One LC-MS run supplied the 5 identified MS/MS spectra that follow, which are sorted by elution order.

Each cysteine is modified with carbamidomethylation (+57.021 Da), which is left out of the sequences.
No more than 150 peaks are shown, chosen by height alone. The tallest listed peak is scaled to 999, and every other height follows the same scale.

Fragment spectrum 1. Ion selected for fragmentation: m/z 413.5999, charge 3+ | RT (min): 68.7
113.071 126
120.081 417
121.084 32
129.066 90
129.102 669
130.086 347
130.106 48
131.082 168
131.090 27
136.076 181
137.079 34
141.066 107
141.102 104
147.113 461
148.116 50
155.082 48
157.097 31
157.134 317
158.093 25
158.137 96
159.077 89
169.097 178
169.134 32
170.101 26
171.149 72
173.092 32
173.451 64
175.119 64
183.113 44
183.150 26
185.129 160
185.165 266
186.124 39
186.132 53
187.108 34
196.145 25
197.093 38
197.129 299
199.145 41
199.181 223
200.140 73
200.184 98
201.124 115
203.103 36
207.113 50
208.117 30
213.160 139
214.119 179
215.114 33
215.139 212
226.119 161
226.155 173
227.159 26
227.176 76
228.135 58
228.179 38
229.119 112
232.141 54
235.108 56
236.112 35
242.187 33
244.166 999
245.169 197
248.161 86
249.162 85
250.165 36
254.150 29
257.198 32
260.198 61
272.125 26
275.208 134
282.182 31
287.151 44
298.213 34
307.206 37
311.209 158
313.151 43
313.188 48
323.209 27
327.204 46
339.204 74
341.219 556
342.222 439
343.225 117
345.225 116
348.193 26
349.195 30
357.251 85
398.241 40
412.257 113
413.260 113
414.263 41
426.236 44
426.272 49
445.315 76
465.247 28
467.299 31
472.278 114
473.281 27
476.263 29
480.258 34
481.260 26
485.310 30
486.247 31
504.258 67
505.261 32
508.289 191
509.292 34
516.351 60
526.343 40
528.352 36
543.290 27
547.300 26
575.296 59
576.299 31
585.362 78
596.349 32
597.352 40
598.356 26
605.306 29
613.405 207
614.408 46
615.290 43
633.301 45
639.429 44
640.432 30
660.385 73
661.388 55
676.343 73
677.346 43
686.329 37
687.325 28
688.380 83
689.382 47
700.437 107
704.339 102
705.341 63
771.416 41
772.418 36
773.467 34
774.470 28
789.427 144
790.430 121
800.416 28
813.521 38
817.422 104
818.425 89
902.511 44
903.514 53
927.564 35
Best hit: IVVNLSPAGIKK 99%
Ions assigned:
| m/z | ion |
|---|---|
| 129.102 | y1-H2O |
| 130.086 | y1-NH3 |
| 130.106 | y1-H2O isotope |
| 131.090 | y1-NH3 isotope |
| 147.113 | y1 |
| 148.116 | y1 isotope |
| 185.165 | a2 |
| 213.160 | b2 |
| 257.198 | y2-H2O |
| 275.208 | y2 |
| 307.206 | y6²⁺ |
| 426.272 | b4 |
| 445.315 | y4 |
| 516.351 | y5 |
| 613.405 | y6 |
| 614.408 | y6 isotope |
| 700.437 | y7 |
| 813.521 | y8 |
| 927.564 | y9 |

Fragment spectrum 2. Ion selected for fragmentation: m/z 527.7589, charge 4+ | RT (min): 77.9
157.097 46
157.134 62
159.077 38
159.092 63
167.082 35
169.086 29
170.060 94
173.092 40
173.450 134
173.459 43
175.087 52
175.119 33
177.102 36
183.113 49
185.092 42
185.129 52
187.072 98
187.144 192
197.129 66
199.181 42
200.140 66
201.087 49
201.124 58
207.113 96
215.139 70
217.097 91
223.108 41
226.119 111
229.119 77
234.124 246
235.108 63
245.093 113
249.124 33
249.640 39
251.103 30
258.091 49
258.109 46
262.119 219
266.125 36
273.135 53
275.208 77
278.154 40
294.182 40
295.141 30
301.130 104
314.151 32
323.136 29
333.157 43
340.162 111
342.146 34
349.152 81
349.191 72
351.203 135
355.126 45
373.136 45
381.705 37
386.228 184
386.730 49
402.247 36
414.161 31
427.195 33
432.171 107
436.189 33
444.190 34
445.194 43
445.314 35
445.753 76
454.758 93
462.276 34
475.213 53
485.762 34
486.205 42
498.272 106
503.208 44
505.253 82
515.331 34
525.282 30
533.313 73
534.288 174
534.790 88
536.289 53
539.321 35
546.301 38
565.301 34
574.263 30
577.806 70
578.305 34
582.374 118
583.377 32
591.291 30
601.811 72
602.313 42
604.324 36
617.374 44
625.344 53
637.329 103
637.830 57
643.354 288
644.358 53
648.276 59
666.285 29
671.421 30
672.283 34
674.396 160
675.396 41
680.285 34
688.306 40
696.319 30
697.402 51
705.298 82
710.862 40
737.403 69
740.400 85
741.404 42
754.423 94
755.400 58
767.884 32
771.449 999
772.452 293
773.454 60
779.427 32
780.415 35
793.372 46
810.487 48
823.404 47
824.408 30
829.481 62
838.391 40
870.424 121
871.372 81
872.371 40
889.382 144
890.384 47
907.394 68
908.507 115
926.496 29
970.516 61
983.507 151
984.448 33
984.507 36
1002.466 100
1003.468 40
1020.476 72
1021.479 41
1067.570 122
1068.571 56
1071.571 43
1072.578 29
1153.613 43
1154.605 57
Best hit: NFSPQNFAMYHPGGSLGRK 99%
Ions assigned:
| m/z | ion |
|---|---|
| 234.124 | a2 |
| 245.093 | b2-NH3 |
| 262.119 | b2 |
| 333.157 | internal NFA |
| 340.162 | internal PQN |
| 349.152 | b3 |
| 386.228 | y8²⁺ |
| 386.730 | y8²⁺ isotope |
| 427.195 | internal SPQN |
| 432.171 | internal MYH |
| 445.753 | y9-H2O²⁺ |
| 454.758 | y9²⁺ |
| 503.208 | internal AMYH |
| 536.289 | y10²⁺ |
| 574.263 | b5 |
| 601.811 | y11²⁺ |
| 602.313 | y11²⁺ isotope |
| 617.374 | y6 |
| 637.329 | y12²⁺ |
| 637.830 | y12²⁺ isotope |
| 674.396 | y7 |
| 675.396 | y7 isotope |
| 688.306 | b6 |
| 710.862 | y13²⁺ |
| 754.423 | y8-NH3 |
| 767.884 | y14²⁺ |
| 771.449 | y8 |
| 772.452 | y8 isotope |
| 773.454 | y8 2nd isotope |
| 823.404 | y15-NH3²⁺ |
| 889.382 | b8-NH3 |
| 890.384 | b8-NH3 isotope |
| 908.507 | y9 |
| 1071.571 | y10 |
| 1072.578 | y10 isotope |

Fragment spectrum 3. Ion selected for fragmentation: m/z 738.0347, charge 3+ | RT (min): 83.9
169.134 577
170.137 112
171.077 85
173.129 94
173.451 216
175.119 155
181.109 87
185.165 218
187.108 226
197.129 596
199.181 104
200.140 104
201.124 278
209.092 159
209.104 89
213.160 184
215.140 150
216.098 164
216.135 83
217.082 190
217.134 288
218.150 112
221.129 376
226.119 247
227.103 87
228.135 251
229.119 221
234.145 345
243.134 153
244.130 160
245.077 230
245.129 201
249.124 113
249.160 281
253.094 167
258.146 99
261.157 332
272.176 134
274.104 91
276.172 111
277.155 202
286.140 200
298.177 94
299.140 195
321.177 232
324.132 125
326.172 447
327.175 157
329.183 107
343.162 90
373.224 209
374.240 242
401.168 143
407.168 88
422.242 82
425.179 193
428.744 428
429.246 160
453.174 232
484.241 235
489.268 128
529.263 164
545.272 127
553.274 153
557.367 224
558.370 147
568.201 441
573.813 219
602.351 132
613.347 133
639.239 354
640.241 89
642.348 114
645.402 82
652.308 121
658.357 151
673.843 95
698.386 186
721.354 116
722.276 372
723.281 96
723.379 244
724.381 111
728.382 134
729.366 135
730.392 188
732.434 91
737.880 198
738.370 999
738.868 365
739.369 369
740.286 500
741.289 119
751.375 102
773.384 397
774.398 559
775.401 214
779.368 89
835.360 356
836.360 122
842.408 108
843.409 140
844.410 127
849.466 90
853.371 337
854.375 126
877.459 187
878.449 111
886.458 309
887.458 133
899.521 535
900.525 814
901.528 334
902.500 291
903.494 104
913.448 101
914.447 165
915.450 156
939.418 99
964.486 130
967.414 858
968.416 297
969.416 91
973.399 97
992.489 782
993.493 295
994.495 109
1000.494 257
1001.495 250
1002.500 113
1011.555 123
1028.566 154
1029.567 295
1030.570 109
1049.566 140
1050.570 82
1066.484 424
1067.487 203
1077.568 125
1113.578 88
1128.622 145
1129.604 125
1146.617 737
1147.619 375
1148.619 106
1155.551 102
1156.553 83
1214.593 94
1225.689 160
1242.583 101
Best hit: DEAHDATLNVPFKGDIDLNK 99%
Ions assigned:
| m/z | ion |
|---|---|
| 217.082 | a2 |
| 244.130 | y2-NH3 |
| 245.077 | b2 |
| 261.157 | y2 |
| 286.140 | internal GDI |
| 324.132 | internal AHD |
| 329.183 | internal TLN |
| 343.162 | internal DLN |
| 373.224 | internal PFK |
| 374.240 | y3 |
| 401.168 | internal GDID |
| 425.179 | a4 |
| 453.174 | b4 |
| 489.268 | y4 |
| 545.272 | internal PFKGD |
| 568.201 | b5 |
| 573.813 | y10²⁺ |
| 602.351 | y5 |
| 639.239 | b6 |
| 640.241 | b6 isotope |
| 658.357 | internal PFKGDI |
| 722.276 | b7-H2O |
| 723.281 | b7-H2O isotope |
| 740.286 | b7 |
| 741.289 | b7 isotope |
| 774.398 | y7 |
| 775.401 | y7 isotope |
| 835.360 | b8-H2O |
| 836.360 | b8-H2O isotope |
| 853.371 | b8 |
| 854.375 | b8 isotope |
| 902.500 | y8 |
| 939.418 | a9 |
| 967.414 | b9 |
| 968.416 | b9 isotope |
| 969.416 | b9 2nd isotope |
| 1049.566 | y9 |
| 1050.570 | y9 isotope |
| 1066.484 | b10 |
| 1067.487 | b10 isotope |
| 1146.617 | y10 |
| 1147.619 | y10 isotope |
| 1148.619 | y10 2nd isotope |

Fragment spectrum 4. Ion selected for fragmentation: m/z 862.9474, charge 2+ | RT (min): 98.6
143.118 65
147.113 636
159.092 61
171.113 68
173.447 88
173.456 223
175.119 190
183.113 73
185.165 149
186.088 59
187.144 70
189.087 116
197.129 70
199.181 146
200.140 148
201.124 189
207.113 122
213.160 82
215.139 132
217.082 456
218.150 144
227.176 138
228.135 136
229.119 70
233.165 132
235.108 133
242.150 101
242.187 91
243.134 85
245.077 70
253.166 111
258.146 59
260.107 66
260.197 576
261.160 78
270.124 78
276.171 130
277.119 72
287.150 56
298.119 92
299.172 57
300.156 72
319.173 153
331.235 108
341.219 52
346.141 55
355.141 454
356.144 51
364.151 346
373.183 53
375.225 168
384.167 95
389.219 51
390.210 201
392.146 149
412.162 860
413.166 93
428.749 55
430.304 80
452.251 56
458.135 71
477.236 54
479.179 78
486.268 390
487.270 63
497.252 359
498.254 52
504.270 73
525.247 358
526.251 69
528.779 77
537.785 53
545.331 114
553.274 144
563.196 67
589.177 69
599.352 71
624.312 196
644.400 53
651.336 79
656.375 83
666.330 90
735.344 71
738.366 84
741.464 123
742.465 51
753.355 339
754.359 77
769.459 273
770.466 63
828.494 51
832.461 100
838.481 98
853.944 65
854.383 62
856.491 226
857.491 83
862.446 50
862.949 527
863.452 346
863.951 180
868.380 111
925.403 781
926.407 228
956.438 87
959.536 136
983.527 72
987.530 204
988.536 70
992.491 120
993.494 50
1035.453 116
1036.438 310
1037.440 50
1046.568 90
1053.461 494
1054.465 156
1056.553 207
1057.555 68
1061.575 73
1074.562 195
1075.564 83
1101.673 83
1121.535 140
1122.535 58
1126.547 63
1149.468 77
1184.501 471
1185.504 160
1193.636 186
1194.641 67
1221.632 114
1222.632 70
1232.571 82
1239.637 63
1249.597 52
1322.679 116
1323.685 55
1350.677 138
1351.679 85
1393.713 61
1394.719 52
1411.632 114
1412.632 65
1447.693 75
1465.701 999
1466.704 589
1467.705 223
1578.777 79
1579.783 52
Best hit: IRTDLGLSMSFEDLK 99%
Ions assigned:
| m/z | ion |
|---|---|
| 147.113 | y1 |
| 242.187 | y2-H2O |
| 253.166 | b2-NH3 |
| 258.146 | internal GLS |
| 260.197 | y2 |
| 346.141 | internal SFE-H2O |
| 364.151 | internal SFE |
| 373.183 | internal RTD |
| 375.225 | y3 |
| 392.146 | internal FED |
| 428.749 | b8²⁺ |
| 479.179 | internal SFED |
| 486.268 | b4 |
| 487.270 | b4 isotope |
| 504.270 | y4 |
| 528.779 | b10-H2O²⁺ |
| 537.785 | b10²⁺ |
| 599.352 | b5 |
| 651.336 | y5 |
| 656.375 | b6 |
| 738.366 | y6 |
| 741.464 | a7 |
| 742.465 | a7 isotope |
| 769.459 | b7 |
| 770.466 | b7 isotope |
| 828.494 | a8 |
| 838.481 | b8-H2O |
| 853.944 | precursor-H2O²⁺ |
| 856.491 | b8 |
| 857.491 | b8 isotope |
| 862.949 | precursor²⁺ |
| 863.452 | precursor²⁺ isotope |
| 863.951 | precursor²⁺ 2nd isotope |
| 956.438 | y8 |
| 959.536 | a9 |
| 987.530 | b9 |
| 988.536 | b9 isotope |
| 1046.568 | a10 |
| 1056.553 | b10-H2O |
| 1057.555 | b10-H2O isotope |
| 1074.562 | b10 |
| 1075.564 | b10 isotope |
| 1126.547 | y10 |
| 1193.636 | a11 |
| 1194.641 | a11 isotope |
| 1221.632 | b11 |
| 1222.632 | b11 isotope |
| 1239.637 | y11 |
| 1322.679 | a12 |
| 1323.685 | a12 isotope |
| 1350.677 | b12 |
| 1351.679 | b12 isotope |
| 1447.693 | b13-H2O |
| 1465.701 | b13 |
| 1466.704 | b13 isotope |
| 1467.705 | b13 2nd isotope |
| 1578.777 | b14 |
| 1579.783 | b14 isotope |

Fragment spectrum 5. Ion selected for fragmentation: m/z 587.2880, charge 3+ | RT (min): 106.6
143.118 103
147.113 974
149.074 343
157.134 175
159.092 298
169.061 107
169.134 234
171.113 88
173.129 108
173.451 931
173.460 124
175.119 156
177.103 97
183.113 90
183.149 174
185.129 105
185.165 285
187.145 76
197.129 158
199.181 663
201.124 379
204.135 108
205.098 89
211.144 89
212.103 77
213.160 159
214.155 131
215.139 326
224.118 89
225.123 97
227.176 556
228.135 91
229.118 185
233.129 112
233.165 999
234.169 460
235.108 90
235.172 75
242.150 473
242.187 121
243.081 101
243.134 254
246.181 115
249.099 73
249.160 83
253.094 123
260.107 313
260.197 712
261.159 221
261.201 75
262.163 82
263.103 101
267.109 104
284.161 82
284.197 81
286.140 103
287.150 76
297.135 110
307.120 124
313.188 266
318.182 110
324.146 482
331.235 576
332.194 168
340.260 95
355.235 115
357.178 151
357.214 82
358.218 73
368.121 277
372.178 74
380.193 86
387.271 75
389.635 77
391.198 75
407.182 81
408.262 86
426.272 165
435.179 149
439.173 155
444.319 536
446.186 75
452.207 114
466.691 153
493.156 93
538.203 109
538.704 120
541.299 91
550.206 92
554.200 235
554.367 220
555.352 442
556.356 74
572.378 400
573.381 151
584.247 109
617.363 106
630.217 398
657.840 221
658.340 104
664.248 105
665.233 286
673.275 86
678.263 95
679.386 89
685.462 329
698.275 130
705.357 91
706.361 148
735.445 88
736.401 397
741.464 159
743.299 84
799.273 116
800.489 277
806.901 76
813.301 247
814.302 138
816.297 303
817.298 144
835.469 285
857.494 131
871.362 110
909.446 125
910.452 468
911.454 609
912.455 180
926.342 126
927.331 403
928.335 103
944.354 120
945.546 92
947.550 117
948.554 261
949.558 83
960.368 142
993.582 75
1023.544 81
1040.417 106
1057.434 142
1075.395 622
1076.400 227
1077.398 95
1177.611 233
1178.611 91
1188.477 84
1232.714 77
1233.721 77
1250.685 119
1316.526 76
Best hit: MQWHDDFDIQLALK 99%
Ions assigned:
| m/z | ion |
|---|---|
| 147.113 | y1 |
| 159.092 | immonium W |
| 242.187 | y2-H2O |
| 243.081 | b2-NH3 |
| 260.107 | b2 |
| 260.197 | y2 |
| 261.201 | y2 isotope |
| 313.188 | internal QLA |
| 331.235 | y3 |
| 355.235 | internal IQL |
| 357.178 | internal DIQ |
| 368.121 | internal HDD |
| 426.272 | internal IQLA |
| 439.173 | internal WHD |
| 444.319 | y4 |
| 446.186 | b3 |
| 452.207 | internal QWH |
| 493.156 | internal DDFD |
| 538.203 | b8²⁺ |
| 538.704 | b8²⁺ isotope |
| 554.200 | internal WHDD |
| 555.352 | y5-NH3 |
| 556.356 | y5-NH3 isotope |
| 572.378 | y5 |
| 573.381 | y5 isotope |
| 657.840 | y11²⁺ |
| 658.340 | y11²⁺ isotope |
| 685.462 | y6 |
| 698.275 | b5 |
| 800.489 | y7 |
| 813.301 | b6 |
| 814.302 | b6 isotope |
| 947.550 | y8 |
| 960.368 | b7 |
| 1075.395 | b8 |
| 1076.400 | b8 isotope |
| 1077.398 | b8 2nd isotope |
| 1177.611 | y10 |
| 1178.611 | y10 isotope |
| 1188.477 | b9 |
Likely co-fragmented peptide: ILLVSGFLGAGK, 2+, precursor 587.86. Ions: y2 204.135, b2 227.176, y4 332.194, b3 340.260, y8 736.401, y9 835.469, y10 948.554

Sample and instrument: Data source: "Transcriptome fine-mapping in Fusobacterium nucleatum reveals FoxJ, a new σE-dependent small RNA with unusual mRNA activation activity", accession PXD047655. The sample was prepared from Fusobacterium nucleatum subsp. nucleatum ATCC 23726. The study maps transcript 5' and 3' ends in Fusobacterium nucleatum and characterises FoxJ, a sigma E-dependent small RNA. Proteomics compared cells overexpressing FoxJ from a plasmid with empty-plasmid controls, by analysis of an excised SDS gel band and by label-free total proteome analysis. The sample: strain: ATCC 23726; material: cells; genome: NZ_CP028109.1. For digestion, trypsin was used. The mass spectrometer used was Orbitrap Fusion, with HCD as the fragmentation method.